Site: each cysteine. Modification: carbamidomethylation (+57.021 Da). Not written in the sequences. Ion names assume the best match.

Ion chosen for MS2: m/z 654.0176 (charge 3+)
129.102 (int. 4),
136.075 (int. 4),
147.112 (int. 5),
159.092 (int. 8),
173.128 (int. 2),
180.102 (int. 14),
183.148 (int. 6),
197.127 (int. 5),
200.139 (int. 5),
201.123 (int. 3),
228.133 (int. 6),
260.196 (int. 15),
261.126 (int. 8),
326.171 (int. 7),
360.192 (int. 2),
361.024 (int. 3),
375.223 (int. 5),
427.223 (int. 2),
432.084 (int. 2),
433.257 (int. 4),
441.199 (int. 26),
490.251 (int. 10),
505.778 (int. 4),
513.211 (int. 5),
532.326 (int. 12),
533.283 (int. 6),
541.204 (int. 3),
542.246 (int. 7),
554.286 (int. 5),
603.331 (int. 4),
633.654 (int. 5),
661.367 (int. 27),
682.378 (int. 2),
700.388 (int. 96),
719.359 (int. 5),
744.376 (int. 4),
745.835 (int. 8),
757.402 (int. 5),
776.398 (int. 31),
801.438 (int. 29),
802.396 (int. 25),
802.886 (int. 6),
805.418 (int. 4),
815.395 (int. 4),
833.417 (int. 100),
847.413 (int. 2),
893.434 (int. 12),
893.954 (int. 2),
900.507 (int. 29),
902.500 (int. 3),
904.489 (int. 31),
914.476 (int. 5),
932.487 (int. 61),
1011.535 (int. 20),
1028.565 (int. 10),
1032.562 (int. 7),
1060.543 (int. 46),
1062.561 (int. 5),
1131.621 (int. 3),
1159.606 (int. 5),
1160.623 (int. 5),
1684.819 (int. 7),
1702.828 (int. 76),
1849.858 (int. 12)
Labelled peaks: 129.102 y1-H2O; 136.075 imm. Y; 147.112 y1; 173.128 int(VT-CO); 200.139 int(VQ-CO); 201.123 int(VT); 228.133 int(VQ); 260.196 y2; 326.171 int(PID); 375.223 y3; 433.257 b3; 441.199 int(PIDD); 490.251 y4; 505.778 y9-H2O^2+; 532.326 b4; 554.286 int(PIDDL); 603.331 y5; 661.367 b5; 682.378 y6-H2O; 700.388 y6; 776.398 b6; 801.438 y7; 805.418 a7; 815.395 b7-H2O; 833.417 b7; 893.954 y16-NH3^2+; 900.507 y8; 904.489 a8; 914.476 b8-H2O; 932.487 b8; 1011.535 y9-NH3; 1028.565 y9; 1060.543 b9; 1131.621 a10; 1159.606 b10
Candidate peptides:
1. RLYVEN(deam)GVQVTPIDDLK [0.99]
Modifications: deamidation on N6
Theoretical neutral mass: 1959.0313 Da
Explained intensity: 71%
Backbone bonds with an ion: 14 of 16
From protein: polyribonucleotide nucleotidyltransferase (LOC113504870, A0A7E5WSM3)
Protein's organism: Trichoplusia ni
Observed mass: 1959.031 Da
Order not shown by the fragments: R1-Y3

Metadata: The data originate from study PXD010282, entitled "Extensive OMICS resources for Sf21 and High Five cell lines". Species listed for the study: Spodoptera frugiperda and Trichoplusia ni. Sample conditions: strain: High Five; material: cells; extract: tryptic peptides, high pH reversed-phase prefractionated; method: MaxQuant Andromeda peak list, HCD FTMS. Digested with trypsin. Processing: isotope clusters collapsed and converted to charge 1; other peaks left as measured.